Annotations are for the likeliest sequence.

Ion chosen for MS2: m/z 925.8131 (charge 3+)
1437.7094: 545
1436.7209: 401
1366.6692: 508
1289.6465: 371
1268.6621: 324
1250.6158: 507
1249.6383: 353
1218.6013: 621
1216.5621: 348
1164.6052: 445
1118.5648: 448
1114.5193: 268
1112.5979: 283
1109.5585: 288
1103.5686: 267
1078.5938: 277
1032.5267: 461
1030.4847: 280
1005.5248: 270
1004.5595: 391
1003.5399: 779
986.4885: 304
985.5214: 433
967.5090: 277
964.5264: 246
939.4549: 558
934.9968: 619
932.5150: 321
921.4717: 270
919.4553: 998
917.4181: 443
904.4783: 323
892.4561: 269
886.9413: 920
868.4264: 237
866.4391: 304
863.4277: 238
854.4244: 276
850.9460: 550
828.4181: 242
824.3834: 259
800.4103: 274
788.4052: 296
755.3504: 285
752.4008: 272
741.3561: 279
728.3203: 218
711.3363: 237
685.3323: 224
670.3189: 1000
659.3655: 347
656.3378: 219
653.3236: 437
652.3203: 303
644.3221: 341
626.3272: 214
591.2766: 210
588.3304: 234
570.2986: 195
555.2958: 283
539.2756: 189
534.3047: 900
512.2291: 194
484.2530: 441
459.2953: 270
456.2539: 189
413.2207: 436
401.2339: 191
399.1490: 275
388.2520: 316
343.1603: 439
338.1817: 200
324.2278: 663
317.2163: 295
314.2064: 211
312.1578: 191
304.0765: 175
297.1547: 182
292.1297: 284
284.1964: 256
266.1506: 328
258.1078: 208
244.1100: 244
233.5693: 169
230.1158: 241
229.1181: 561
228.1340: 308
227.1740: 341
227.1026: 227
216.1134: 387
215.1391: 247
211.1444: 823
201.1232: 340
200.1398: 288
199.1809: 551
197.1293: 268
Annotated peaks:
y9: 919.46
y18++: 886.94
b10: 1003.54
y12: 1218.60
y10: 1032.53
internal PPAFA: 484.25
b4: 343.16
b10-H2O: 985.52
y13: 1289.65
y7: 659.37
b7: 644.32
internal PPA: 266.15
b13: 1268.66
b9: 904.48
y4: 388.25
b3: 228.13
y8: 788.41
y3: 317.22
a3: 200.14
y11: 1103.57
y6: 588.33
internal SII: 314.21
internal AAD: 258.11
Top hit: VGADTSIIFVPPAFAADAIMEAAEAGIK
Confidence in the match: 99%
Formula: C126H199N29O39S
Calculated mass: 2774.4201 Da
Explained intensity: 28%
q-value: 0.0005
Stretches of unproven order: V1-A3, T5-I7, I8-F9, P11-A13, F14-A15, A23-E24, G26-K28

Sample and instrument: Sample origin: Maribacter sp. MAR_2009_72. The sample: strain: MAR_2009_72 (DSM 29384); material: cells; medium: HaHa_100V with 0.3 g/L casamino acids; treatment: galactose; dose: 2 g/L; time: harvest at OD600 0.25. The protease used was trypsin. Fragmentation: HCD; instrument: Q Exactive HF.